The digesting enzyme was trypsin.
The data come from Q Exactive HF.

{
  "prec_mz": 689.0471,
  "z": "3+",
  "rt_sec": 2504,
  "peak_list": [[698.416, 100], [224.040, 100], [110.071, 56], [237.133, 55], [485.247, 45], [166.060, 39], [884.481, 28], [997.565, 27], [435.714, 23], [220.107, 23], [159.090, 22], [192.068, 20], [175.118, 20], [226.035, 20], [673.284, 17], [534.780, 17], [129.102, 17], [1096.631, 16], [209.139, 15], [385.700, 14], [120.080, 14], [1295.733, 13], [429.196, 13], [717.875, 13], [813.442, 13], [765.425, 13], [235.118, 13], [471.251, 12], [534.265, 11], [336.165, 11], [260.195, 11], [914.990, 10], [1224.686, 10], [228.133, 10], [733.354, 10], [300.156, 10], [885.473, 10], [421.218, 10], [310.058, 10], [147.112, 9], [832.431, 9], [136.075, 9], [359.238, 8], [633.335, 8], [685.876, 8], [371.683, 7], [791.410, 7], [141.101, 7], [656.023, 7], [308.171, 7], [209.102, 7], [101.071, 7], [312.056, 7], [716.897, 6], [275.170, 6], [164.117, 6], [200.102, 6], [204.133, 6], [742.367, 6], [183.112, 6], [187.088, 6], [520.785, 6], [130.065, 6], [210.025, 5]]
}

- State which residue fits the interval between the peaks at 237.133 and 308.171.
  gap=71.038; residue=alanine (A); residue mass=71.037

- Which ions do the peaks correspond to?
  imm Q at 101.071, imm H at 110.071, y1 at 175.118, internal AQ at 200.102, internal HA at 209.102, a2 at 209.139, internal QV at 228.133, internal PH at 235.118, b2 at 237.133, internal ADL at 300.156, b3 at 308.171, y3 at 359.238, b7++ at 385.700, b8++ at 421.218, y4-NH3 at 471.251, b9++ at 485.247, b10++ at 534.780, b6 at 633.335, y18+++ at 656.023, y6 at 698.416, y13++ at 716.897, y14++ at 765.425, y7 at 813.442, y8 at 884.481, y17++ at 914.990, y9 at 997.565, y10 at 1096.631, y11 at 1224.686, y12 at 1295.733

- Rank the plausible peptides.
  VHADLPHAQVIADPLEAIR (near certain)